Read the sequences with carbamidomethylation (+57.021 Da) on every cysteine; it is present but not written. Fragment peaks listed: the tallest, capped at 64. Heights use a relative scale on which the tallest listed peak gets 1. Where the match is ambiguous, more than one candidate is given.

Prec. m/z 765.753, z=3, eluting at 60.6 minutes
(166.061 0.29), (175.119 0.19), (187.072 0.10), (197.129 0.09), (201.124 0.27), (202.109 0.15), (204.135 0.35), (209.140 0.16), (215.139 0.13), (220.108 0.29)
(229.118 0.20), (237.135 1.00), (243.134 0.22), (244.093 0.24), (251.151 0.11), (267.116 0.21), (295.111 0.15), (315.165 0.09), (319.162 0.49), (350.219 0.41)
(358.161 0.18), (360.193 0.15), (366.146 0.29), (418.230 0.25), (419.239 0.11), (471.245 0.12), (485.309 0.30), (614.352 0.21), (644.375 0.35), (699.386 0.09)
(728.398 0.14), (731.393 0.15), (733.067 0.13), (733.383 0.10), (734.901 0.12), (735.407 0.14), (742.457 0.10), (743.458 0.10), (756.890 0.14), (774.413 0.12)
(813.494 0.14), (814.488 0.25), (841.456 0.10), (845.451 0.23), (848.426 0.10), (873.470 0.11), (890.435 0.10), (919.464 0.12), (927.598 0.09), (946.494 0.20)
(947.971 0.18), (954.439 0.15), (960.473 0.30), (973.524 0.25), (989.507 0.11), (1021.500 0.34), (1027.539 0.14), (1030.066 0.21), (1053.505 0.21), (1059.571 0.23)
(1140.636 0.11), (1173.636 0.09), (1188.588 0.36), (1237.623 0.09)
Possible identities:
1. VHLSLVANPSHLEAVNPVVN[+0.9840]GK (confident)
Mods: deamidation on N20 | Formula: C102H167N29O31 | Calculated monoisotopic mass: 2294.2383 Da | Matched intensity: 36% | Bonds covered: 13 of 21 | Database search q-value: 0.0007 | Protein match: 2-oxoglutarate dehydrogenase, mitochondrial (OGDC, D7FKZ0) | Location: 322-343 | Observed mass: 2294.237 Da
Annotation: 204.135 -> y2, 209.140 -> a2, 237.135 -> b2, 319.162 -> y3, 350.219 -> b3, 418.230 -> y4, 419.239 -> b4-H2O, 614.352 -> y6, 699.386 -> b13^2, 728.398 -> y7, 731.393 -> y14^2, 734.901 -> b14^2, 735.407 -> b14^2+i, 841.456 -> b16^2, 873.470 -> y17^2, 973.524 -> y19^2, 1027.539 -> y10, 1030.066 -> y20^2, 1140.636 -> y11

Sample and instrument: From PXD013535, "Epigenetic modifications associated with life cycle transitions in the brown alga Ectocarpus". The sample was obtained from Ectocarpus siliculosus. Sample conditions: strain: Ec32; material: histones from isolated nuclei; extract: acid-extracted histones, SDS-PAGE gel band, protease digest. The proteins underwent trypsin digestion. The mass spectrometer used was Q Exactive HF-X, with HCD as the fragmentation method.